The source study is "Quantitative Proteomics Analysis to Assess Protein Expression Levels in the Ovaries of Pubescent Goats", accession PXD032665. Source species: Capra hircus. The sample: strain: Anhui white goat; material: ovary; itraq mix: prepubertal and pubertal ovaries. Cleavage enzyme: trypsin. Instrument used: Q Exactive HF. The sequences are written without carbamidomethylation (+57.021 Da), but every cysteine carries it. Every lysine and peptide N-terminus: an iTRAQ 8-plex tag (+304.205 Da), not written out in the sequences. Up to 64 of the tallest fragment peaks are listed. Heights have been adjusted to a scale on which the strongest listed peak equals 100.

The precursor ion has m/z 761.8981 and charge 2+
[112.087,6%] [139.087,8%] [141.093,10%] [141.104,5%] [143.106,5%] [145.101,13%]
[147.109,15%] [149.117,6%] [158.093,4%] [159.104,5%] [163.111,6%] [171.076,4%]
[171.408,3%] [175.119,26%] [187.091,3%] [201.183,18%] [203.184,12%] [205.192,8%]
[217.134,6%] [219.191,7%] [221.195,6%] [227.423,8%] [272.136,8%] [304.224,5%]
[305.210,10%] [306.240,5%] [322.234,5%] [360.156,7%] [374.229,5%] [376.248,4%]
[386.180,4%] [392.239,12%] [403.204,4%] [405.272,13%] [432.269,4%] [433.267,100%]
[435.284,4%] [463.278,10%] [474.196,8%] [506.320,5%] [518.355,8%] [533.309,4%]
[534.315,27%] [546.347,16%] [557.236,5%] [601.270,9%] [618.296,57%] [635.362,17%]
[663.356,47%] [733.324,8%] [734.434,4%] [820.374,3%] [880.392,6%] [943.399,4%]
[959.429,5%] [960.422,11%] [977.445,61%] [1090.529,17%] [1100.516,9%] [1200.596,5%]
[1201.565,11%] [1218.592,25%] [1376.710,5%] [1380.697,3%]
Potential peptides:
1. QIPFDNTNNR (confident, 99%)
Modifications: only the fixed ones | Chemical formula: C58[13C]7H103N20[15N]O21 | Monoisotopic mass: 1521.7843 Da | Error: -1.7 ppm | Observed mass: 1521.782 Da | Residues the ladder does not order: N6-T7
Marked peaks:
433.27,b1
977.45,y8
618.30,y5
175.12,y1
1090.53,y9
960.42,y8-NH3
601.27,y5-NH3
474.20,internal PFDN
272.14,y2-NH3
733.32,y6
360.16,internal PFD
880.39,y7
112.09,Imm-R-NH3
959.43,y8-H2O
386.18,y3-NH3
158.09,y1-NH3
403.20,y3